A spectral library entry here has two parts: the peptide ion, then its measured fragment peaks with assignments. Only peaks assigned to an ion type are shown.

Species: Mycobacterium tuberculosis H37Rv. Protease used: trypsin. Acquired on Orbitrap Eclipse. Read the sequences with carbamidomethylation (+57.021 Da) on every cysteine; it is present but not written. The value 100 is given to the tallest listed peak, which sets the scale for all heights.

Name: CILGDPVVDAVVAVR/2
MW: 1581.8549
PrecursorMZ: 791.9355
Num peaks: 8
175.12 34 y1
246.13 100 a2
274.12 45 b2
614.40 15 y6
828.49 13 y8
1024.62 99 y10
1196.66 30 y12
1309.74 29 y13
Estimated probability: 0.99